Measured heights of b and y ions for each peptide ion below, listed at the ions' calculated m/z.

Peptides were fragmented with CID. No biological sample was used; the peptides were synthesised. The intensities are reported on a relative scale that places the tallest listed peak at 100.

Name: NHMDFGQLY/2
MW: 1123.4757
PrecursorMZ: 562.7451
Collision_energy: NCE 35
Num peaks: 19
182.081 18 y1
252.109 1 b2
295.165 36 y2
351.637 1 b6 2+
383.150 1 b3
415.666 10 b7 2+
423.224 1 y3
472.208 100 b8 2+
480.245 5 y4
498.177 5 b4
505.724 1 y8 2+
627.314 3 y5
645.245 7 b5
702.266 4 b6
742.341 1 y6
830.325 70 b7
873.381 1 y7
943.409 45 b8
1010.440 1 y8

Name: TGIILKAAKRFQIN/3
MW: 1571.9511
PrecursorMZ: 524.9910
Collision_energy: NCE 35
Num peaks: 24
159.076 1 b2
246.145 1 y2
272.160 9 b3
313.715 1 b6 2+
385.245 3 b4
403.238 1 y6 2+
448.800 1 b9 2+
474.275 6 y8 2+
498.329 7 b5
538.322 9 y9 2+
594.864 37 y10 2+
600.385 1 b11 2+
626.424 1 b6
651.406 100 y11 2+
664.414 8 b12 2+
677.373 1 y5
697.461 1 b7
707.948 21 y12 2+
720.956 53 b13 2+
736.459 25 y13 2+
768.498 1 b8
805.468 1 y6
876.505 1 y7
947.542 1 y8

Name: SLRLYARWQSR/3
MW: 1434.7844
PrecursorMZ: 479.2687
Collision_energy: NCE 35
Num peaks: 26
175.119 23 y1
195.608 1 y3 2+
201.123 18 b2
262.151 21 y2
288.648 11 y4 2+
317.190 3 b5 2+
352.708 1 b6 2+
357.224 34 b3
390.210 42 y3
402.217 23 y6 2+
430.759 75 b7 2+
483.749 5 y7 2+
523.798 14 b8 2+
540.291 100 y8 2+
576.289 96 y4
587.828 68 b9 2+
618.341 14 y9 2+
631.344 72 b10 2+
633.372 28 b5
674.883 5 y10 2+
704.409 24 b6
732.390 4 y5
803.427 1 y6
860.510 2 b7
1046.589 1 b8
1079.574 1 y8